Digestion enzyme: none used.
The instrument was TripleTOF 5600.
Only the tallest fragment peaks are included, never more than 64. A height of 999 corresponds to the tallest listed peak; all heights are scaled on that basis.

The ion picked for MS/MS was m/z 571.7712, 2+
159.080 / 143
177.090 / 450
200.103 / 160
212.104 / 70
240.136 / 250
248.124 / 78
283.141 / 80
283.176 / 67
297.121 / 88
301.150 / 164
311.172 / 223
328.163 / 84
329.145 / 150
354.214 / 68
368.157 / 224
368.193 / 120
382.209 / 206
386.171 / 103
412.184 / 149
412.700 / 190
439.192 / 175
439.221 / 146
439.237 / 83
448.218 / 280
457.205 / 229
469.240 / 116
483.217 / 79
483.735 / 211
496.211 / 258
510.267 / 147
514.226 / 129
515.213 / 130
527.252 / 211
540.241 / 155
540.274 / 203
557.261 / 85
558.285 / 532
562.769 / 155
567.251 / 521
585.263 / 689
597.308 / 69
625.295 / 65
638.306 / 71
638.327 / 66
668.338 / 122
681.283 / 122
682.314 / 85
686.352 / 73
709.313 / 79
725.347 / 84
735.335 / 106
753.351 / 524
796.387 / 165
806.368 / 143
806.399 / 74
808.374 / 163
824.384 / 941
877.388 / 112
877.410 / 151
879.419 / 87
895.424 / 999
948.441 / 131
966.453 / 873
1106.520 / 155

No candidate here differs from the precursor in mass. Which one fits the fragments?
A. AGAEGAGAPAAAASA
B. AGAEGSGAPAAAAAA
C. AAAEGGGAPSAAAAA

Best fit: A

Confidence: 0.99
Marked peaks: b12 895.424 | b11 824.384 | b13 966.453 | b8 585.263 | y7 558.285 | b10 753.351 | b8-18 567.251 | y2 177.090 | b7-18 496.211 | int APA 240.136 | b6 457.205 | b5-18 368.157 | int APAA 311.172 | int PAAAA 382.209 | y7-18 540.274 | b6-18 439.192 | y11-18 796.387 | y4-18 301.150 | b3 200.103 | prec-18^2+ 562.769 | b12-18 877.410 | b4 329.145 | b11-18 806.368 | y2-18 159.080 | b13-18 948.441 | b7 514.226 | y9-18 668.338 | int PAAAAS 469.240 | b10-18 735.335 | b5 386.171 | a8 557.261 | b9 682.314 | a10 725.347 | y3 248.124 | y9 686.352